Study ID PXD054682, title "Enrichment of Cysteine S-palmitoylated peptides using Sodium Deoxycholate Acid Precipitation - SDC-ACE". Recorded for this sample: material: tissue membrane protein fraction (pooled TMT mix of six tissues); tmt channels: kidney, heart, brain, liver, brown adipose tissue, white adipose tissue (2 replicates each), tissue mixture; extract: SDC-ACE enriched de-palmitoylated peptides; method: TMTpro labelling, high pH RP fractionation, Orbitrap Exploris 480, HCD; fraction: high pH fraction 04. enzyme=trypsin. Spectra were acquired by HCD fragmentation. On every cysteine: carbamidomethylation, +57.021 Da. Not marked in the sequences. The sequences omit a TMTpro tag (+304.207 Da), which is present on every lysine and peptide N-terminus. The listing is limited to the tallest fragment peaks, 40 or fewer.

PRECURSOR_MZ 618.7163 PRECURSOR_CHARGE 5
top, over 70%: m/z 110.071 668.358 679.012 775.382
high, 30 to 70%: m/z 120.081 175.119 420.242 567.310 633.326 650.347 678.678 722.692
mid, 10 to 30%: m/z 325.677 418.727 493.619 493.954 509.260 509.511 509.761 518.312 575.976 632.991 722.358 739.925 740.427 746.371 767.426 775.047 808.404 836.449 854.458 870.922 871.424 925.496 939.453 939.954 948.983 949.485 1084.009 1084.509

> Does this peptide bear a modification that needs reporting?
None.

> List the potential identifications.
DFTVSAMHGDMDQKERDVIMR
Confidence: 0.99
Also possible: none found

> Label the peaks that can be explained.
* 668.358 = b_3
* 679.012 = y_14^3 13C
* 110.071 = imm(H)
* 567.310 = b_2
* 633.326 = y_13^3 13C
* 678.678 = y_14^3
* 420.242 = b_1
* 650.347 = b_3-H2O
* 722.692 = y_15^3 13C
* 175.119 = y_1
* 120.081 = imm(F)
* 632.991 = y_13^3
* 775.047 = y_17^3
* 767.426 = b_4
* 925.496 = b_6
* 949.485 = y_13^2 13C
* 518.312 = y_4
* 493.954 = y_9^3 13C
* 836.449 = b_5-H2O
* 722.358 = y_15^3
* 854.458 = b_5
* 740.427 = y_9^2 13C
* 493.619 = y_9^3
* 948.983 = y_13^2
* 739.925 = y_9^2